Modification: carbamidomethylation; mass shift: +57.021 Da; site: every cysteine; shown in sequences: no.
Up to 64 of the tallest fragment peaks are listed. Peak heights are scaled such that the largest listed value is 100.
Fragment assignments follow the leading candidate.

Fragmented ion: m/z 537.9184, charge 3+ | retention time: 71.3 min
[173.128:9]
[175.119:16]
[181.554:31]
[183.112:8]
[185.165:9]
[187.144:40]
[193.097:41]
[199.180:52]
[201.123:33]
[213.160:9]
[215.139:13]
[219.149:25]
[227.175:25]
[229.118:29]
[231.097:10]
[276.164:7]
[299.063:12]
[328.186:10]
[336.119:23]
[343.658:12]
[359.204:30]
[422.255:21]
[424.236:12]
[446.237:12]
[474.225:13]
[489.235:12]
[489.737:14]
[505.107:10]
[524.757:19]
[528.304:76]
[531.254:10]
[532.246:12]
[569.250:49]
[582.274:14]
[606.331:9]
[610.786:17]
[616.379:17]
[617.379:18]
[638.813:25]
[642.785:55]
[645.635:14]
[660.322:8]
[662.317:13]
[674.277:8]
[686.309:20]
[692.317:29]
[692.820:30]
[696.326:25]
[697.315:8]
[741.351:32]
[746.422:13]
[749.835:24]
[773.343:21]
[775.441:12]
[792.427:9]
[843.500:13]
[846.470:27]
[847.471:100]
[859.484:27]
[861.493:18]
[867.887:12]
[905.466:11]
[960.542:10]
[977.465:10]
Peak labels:
175.119,y1
977.465,y8
489.235,y8++
569.250,y9++
642.785,y10++
749.835,y12++
229.118,b2
328.186,b3
692.317,b6
610.786,y10-CH4SO++
201.123,a2
532.246,prec-NH3+++
489.737,y8++ isotope
Leading candidate: LDVFCGSQM[Oxidation]HFVR
Confidence in the match: highly likely
Calculated mass: 1610.7334 Da
Share of listed intensity explained: 23%
Backbone bonds with an ion: 7 of 12
Organism: Mus musculus
Precursor neutral mass: 1610.733 Da
Termini: one end was not made by the enzyme
Residues whose order the peaks leave open: S7-V12

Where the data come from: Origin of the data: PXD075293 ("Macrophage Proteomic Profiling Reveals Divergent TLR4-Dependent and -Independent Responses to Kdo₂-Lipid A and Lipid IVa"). The material is from Mus musculus. Recorded for this sample: strain: immortalized bone-marrow-derived macrophages (iBMDM); material: cells; genotype: wild type; treatment: Pam3CSK4 priming then transfected Kdo2-lipid A (double stimulation); time: 6 h priming then 24 h transfection. enzyme=trypsin. The spectra come from LTQ Orbitrap Elite, and fragmentation was by HCD.